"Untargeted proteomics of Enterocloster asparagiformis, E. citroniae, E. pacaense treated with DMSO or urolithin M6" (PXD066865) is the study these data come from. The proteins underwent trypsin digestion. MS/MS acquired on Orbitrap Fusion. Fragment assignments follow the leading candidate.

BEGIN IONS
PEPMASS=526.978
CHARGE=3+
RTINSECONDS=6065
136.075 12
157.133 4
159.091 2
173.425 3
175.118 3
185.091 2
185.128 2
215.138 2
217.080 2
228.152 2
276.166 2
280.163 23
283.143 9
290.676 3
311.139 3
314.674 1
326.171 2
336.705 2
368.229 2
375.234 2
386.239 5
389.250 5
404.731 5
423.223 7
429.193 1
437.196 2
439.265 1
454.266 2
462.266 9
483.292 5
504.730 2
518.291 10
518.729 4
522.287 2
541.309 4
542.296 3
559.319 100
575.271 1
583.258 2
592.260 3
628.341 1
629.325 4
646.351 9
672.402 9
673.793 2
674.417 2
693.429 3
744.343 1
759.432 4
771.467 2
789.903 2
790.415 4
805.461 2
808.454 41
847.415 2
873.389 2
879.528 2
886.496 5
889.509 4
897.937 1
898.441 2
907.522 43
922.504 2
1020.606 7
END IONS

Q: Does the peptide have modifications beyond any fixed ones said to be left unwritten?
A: No, there is none to report.

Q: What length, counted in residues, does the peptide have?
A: 15 residues in total.

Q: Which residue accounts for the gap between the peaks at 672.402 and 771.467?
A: They sit 99.065 apart, and that matches valine (V) (residue mass 99.068).

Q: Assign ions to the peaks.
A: y1 175.12; internal PS 185.09; y5++ 280.16; b6++ 290.68; internal PID 326.17; y6++ 336.71; b4-H2O 368.23; y3 375.23; b4 386.24; b8++ 404.73; internal PPID 423.22; b9++ 454.27; y4 462.27; b5 483.29; internal PPIDV 522.29; y5-H2O 541.31; y5-NH3 542.30; y5 559.32; y6 672.40; b7 693.43; y7 771.47; b8 808.45; a9 879.53; y8 886.50; b9-H2O 889.51; b9 907.52; b10 1020.61

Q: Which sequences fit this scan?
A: {"KGVTPPIDVLPSLSR": "confident, 99%"}

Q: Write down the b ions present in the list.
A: b4, b5, b6, b7, b8, b9 and b10.